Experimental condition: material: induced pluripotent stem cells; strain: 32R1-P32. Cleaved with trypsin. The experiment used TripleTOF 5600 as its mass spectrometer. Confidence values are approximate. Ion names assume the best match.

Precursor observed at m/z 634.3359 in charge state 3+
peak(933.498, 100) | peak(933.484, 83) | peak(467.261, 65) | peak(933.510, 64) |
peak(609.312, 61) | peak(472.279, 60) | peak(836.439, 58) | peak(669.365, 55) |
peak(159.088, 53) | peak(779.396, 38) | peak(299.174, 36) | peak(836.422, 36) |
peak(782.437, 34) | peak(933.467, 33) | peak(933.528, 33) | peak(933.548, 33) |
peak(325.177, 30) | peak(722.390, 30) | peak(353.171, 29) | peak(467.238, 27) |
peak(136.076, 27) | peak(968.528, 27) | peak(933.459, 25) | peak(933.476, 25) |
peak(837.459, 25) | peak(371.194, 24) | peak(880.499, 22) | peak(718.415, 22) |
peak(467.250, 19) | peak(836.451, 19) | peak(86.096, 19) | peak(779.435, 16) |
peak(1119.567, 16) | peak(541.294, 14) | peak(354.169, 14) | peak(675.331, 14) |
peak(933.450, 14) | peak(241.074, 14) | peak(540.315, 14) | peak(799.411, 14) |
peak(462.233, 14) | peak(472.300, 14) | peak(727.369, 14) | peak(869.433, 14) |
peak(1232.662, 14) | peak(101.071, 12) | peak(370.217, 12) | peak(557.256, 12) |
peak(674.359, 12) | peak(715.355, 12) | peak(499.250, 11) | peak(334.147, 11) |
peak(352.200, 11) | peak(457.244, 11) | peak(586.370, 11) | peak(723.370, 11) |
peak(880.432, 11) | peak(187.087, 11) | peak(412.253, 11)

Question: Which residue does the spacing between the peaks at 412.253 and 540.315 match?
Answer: The two peaks differ by 128.062; this matches glutamine (Q), residue mass 128.059.

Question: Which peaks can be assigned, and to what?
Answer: y_8 (933.498), y_4 (609.312), y_7 (836.439), b_6 (669.365), b_3 (299.174), b_7 (782.437), y_5 (722.390), b_8 (968.528), int. LQE (371.194), y_8++ (467.250), L/I immonium (86.096), y_9 (1119.567), b_5 (540.315), y_10 (1232.662), Q immonium (101.071), int. QLQE (499.250), b_4 (412.253)

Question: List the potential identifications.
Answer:
#1 AVQLQELWPGGLFWTR - 0.99

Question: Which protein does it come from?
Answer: Proteasome activator complex subunit 4 (PSME4, Q14997), residues 62 to 77.

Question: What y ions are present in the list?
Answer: y4, y5, y7, y8, y9 and y10.

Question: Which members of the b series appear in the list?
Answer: b3, b4, b5, b6, b7 and b8.

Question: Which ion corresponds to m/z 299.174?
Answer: The ion at m/z 299.174 is b_3, corresponding to the first 3 residues (AVQ), charge 1+.